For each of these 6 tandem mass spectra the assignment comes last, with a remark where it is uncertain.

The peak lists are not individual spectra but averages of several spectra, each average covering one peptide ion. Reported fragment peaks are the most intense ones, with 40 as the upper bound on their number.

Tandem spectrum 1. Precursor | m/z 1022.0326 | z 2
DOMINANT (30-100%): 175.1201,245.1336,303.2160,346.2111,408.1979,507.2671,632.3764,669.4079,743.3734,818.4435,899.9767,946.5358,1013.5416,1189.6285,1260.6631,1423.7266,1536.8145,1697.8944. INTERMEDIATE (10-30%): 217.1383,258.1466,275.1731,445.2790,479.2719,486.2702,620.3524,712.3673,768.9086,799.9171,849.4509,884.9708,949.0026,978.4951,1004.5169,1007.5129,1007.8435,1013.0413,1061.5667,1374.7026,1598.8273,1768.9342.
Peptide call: MLYVIYAQDKADSLEKR - secure, 99%
Modified residues: none
Cleavages seen: 12 of 16
From protein: Protein YciI (yciI, P0AB55)
What each peak is: 175.1201: y1 | 303.2160: y2 | 632.3764: y5 | 818.4435: y7 | 946.5358: y8 | 1061.5667: y9 | 1189.6285: y10 | 1260.6631: y11 | 1423.7266: y12 | 712.3673: y12^2 | 1536.8145: y13 | 768.9086: y13^2 | 899.9767: y15^2 | 245.1336: b2 | 408.1979: b3 | 507.2671: b4 | 620.3524: b5 | 217.1383: a2 | 479.2719: a4 | 1013.0413: precursor-H2O^2 | 258.1466: int(EK) | 1013.5416: precursor-H2O^2 13C

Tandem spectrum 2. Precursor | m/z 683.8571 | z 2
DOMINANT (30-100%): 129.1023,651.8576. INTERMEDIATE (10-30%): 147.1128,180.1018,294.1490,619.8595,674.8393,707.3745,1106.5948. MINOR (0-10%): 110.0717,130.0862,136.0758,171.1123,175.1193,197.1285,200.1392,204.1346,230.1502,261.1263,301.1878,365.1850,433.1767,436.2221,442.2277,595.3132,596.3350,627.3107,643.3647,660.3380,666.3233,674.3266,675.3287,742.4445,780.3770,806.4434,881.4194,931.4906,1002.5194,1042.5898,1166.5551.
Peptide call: LM[Oxidation]GDKVSAIAAM[Oxidation]K - secure, 99%
Modified residues: oxidation on M2 and oxidation on M12
Cleavages seen: 9 of 12
From protein: Biotin carboxylase (accC, P24182)
What each peak is: 147.1128: y1 | 294.1490: y2 | 365.1850: y3 | 436.2221: y4 | 707.3745: y7 | 806.4434: y8 | 1106.5948: y11 | 627.3107: y12^2 | 261.1263: b2 | 433.1767: b4 | 660.3380: b6 | 931.4906: b9 | 1002.5194: b10 | 129.1023: y1-H2O | 130.0862: y1-NH3 | 230.1502: y2-CH4SO | 301.1878: y3-CH4SO | 742.4445: y8-CH4SO | 1042.5898: y11-CH4SO | 595.3132: y12-CH4SO^2 | 197.1285: b2-CH4SO | 596.3350: b6-CH4SO | 651.8576: precursor-CH4SO^2

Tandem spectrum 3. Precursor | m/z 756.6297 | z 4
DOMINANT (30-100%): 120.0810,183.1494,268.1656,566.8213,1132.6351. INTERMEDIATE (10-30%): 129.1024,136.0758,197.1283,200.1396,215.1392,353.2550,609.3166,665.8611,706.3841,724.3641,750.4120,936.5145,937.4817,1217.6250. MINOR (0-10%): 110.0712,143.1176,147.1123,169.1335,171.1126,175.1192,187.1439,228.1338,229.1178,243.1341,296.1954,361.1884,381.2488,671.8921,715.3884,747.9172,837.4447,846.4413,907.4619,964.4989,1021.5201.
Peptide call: LTFGMLYNYTENFVLPLSHDEVVHGK - uncertain, 60%; alternatively none of these - uncertain, 40%
What each peak is: 147.1123: y1 | 1217.6250: y11 | 609.3166: y11^2 | 665.8611: y12^2 | 715.3884: y13^2 | 215.1392: b2 | 129.1024: y1-H2O | 706.3841: y13-H2O^2 | 837.4447: y15-NH3^2 | 197.1283: b2-H2O | 187.1439: a2 | 361.1884: int(NFV) | 110.0712: imm. H | 120.0810: imm. F | 136.0758: imm. Y

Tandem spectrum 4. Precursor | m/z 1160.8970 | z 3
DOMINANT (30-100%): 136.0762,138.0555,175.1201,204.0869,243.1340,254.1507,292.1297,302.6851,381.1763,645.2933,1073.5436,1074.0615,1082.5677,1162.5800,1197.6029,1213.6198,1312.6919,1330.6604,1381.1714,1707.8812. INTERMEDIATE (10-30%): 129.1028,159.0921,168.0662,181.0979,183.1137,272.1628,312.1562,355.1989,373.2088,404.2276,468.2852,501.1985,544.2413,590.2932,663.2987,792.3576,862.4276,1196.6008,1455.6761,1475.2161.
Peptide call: LSALTLEGVDYQLN[Deamidated]GVDVHSDSYNSVLGEAGTR - uncertain, 60%; alternatively none of these - uncertain, 40%
What each peak is: 175.1201: y1 | 404.2276: y4 | 590.2932: y6 | 1455.6761: y14 | 272.1628: b3 | 183.1137: b2-H2O | 254.1507: b3-H2O | 468.2852: b5-H2O | 373.2088: int(SALT) | 136.0762: imm. Y

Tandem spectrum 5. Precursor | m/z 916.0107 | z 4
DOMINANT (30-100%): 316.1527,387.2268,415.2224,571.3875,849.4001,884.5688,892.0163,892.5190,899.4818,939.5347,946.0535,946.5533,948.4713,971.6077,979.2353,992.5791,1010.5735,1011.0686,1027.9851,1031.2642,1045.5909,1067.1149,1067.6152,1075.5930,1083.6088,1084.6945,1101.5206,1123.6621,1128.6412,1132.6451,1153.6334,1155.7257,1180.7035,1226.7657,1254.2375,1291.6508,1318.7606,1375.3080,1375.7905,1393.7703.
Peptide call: LSDVIEQQLEFLILEGTLRPGEKLPPERELAK - probable, 90%
Modified residues: none
Cleavages seen: 7 of 31
From protein: Pyruvate dehydrogenase complex repressor (pdhR, P0ACL9)
What each peak is: 939.5347: y8 | 946.0535: y17^2 | 1010.5735: y18^2 | 1067.1149: y19^2 | 1123.6621: y20^2 | 316.1527: b3 | 415.2224: b4 | 387.2268: a4 | 946.5533: y17^2 13C | 1011.0686: y18^2 13C | 1067.6152: y19^2 13C

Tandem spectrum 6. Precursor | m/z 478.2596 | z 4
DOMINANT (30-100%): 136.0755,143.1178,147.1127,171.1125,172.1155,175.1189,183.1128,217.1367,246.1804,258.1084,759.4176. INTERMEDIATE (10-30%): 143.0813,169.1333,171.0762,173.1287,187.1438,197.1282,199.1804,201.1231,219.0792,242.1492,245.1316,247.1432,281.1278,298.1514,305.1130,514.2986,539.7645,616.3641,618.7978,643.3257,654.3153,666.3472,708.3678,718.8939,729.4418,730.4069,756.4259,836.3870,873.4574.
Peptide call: MLTQGERVEHIDAALVK - probable, 90%
Modified residues: none
Cleavages seen: 6 of 16
From protein: Fatty acid oxidation complex subunit alpha (fadJ, P77399)
What each peak is: 147.1127: y1 | 246.1804: y2 | 616.3641: y6 | 729.4418: y7 | 718.8939: y13^2 | 245.1316: b2 | 873.4574: b16-H2O^2 | 217.1367: a2 | 258.1084: int(DAA)

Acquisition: Sample: Escherichia coli. Fragmentation was done with HCD.